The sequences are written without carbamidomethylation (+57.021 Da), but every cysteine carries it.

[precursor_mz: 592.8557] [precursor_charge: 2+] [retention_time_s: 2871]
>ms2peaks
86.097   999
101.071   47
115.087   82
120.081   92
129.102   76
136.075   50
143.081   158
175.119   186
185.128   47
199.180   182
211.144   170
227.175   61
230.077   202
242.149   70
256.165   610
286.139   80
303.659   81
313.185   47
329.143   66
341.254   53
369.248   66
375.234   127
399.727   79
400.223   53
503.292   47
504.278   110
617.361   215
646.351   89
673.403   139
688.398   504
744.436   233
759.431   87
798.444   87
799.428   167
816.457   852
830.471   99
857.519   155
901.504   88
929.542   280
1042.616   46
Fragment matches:
y(1)+ 175.119
y(3)+ 375.234
y(4)+ 504.278
y(5)+ 617.361
y(6)+ 688.398
y(7)+ 816.457
y(8)+ 929.542
y(9)+ 1042.616
b(2)+ 143.081
b(3)+ 256.165
b(4)+ 369.248
y(7)-H2O+ 798.444
y(7)-NH3+ 799.428
y(7)-H2O++ 399.727
y(7)-NH3++ 400.223
a(2)+ 115.087
a(4)+ 341.254
int(AL) 185.128
int(LI-CO) 199.180
int(LI) 227.175
int(IQ) 242.149
int(IQA) 313.185
Imm-L/I 86.097
Imm-Q 101.071
Likeliest peptide: AALIQALESIR
Probability correct: 99%
Close rivals: none in contention
Modifications: none | Chemical formula: C52H93N15O16 | Theoretical neutral mass: 1183.6925 Da | Intensity explained: 75% | Bonds covered: 8 of 10 | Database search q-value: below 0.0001

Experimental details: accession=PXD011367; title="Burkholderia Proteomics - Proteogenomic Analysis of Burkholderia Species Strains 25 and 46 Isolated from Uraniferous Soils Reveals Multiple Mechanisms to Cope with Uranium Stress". The sample was taken from Burkholderia sp. H5.7(2011). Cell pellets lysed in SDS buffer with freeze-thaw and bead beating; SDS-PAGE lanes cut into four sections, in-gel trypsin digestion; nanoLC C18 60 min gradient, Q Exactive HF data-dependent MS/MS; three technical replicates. Sample conditions: strain: SRS-46; genome: SAMN08567954; material: cells; treatment: uranyl nitrate; dose: 1000 µM uranium; time: 1 day; medium: 4 M medium with 0.04% yeast extract. Proteins were digested with trypsin.